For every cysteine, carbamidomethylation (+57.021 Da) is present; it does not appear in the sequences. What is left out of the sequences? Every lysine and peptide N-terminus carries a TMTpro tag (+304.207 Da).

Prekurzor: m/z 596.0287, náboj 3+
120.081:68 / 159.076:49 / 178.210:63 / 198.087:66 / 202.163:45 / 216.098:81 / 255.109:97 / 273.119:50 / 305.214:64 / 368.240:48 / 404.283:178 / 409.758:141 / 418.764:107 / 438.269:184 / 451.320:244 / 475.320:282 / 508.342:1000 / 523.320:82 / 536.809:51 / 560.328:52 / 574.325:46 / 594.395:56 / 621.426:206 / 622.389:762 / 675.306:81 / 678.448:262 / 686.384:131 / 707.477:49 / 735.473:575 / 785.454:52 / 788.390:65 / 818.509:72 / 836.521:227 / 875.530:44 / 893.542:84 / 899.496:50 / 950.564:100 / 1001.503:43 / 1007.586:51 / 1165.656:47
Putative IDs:
  VAFITGGGTGLGK, probability 0.99
Modified residues: only the fixed ones
Monoisotopic mass: 1785.0646 Da
Precursor mass error: -0.2 ppm
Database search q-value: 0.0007
Protein match: 2,4-dienoyl-CoA reductase [(3E)-enoyl-CoA-producing], mitochondrial (Decr1, Q9CQ62)
Protein positions: 61-73
Organism: Mus musculus
Neutral mass: 1785.064 Da
Explained peaks:
120.081:68 [imm F] / 159.076:49 [int(TG)] / 178.210:63 [?] / 198.087:66 [int(TGG-H2O)] / 202.163:45 [?] / 216.098:81 [int(TGG)] / 255.109:97 [?] / 273.119:50 [int(TGGG)] / 305.214:64 [tag ion] / 368.240:48 [?] / 404.283:178 [b(1)] / 409.758:141 [y(6)-H2O 2+] / 418.764:107 [y(6) 2+] / 438.269:184 [y(7)-H2O 2+] / 451.320:244 [y(1)] / 475.320:282 [b(2)] / 508.342:1000 [y(2)] / 523.320:82 [?] / 536.809:51 [?] / 560.328:52 [?] / 574.325:46 [?] / 594.395:56 [a(3)] / 621.426:206 [y(3)] / 622.389:762 [b(3)] / 675.306:81 [?] / 678.448:262 [y(4)] / 686.384:131 [?] / 707.477:49 [a(4)] / 735.473:575 [b(4)] / 785.454:52 [?] / 788.390:65 [?] / 818.509:72 [b(5)-H2O] / 836.521:227 [b(5)] / 875.530:44 [b(6)-H2O] / 893.542:84 [b(6)] / 899.496:50 [?] / 950.564:100 [b(7)] / 1001.503:43 [?] / 1007.586:51 [b(8)] / 1165.656:47 [b(10)]

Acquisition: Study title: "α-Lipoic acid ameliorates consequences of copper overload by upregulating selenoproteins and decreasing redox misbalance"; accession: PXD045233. The sample analysed here came from Mus musculus. Recorded for this sample: strain: 3T3-L1; material: preadipocytes; method: TMTpro labelling, no fractionation. Enzymatic digestion was performed using trypsin. Dissociation method: HCD.